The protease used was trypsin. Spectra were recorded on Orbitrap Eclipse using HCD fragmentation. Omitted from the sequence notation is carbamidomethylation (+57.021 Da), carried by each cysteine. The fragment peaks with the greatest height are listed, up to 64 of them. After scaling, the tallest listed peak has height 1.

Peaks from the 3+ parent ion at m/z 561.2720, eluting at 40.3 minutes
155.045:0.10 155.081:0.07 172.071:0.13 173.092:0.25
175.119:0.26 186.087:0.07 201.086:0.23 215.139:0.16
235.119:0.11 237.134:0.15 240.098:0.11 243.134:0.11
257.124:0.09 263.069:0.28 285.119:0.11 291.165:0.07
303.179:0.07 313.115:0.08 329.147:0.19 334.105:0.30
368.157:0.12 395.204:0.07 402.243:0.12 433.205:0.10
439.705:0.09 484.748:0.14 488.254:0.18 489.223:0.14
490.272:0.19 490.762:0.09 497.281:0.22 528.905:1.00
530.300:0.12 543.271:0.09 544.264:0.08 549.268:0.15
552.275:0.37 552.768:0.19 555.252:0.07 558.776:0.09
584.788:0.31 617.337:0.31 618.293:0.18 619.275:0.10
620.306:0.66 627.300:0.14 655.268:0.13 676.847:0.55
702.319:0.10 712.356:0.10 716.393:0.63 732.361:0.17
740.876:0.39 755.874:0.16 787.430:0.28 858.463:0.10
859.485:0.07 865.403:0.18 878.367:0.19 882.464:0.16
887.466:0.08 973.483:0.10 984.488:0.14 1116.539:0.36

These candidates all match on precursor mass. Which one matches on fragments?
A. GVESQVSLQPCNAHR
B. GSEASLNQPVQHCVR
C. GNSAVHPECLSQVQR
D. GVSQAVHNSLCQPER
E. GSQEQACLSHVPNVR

C (GNSAVHPECLSQVQR). The b and y ion matches total 2 for A, 1 for B, 12 for C, 2 for D and 1 for E.

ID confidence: 99%
Marked peaks: y11++ = 676.847, y9+ = 1116.539, y5+ = 617.337, y1+ = 175.119, y10-H2O++ = 618.293, y13++ = 755.874, y10++ = 627.300, b2+ = 172.071, y3+ = 402.243, y4+ = 530.300, b2-NH3+ = 155.045, y12++ = 712.356, y9++ = 558.776, b4-NH3+ = 313.115, internal-SAVH = 395.204, y2+ = 303.179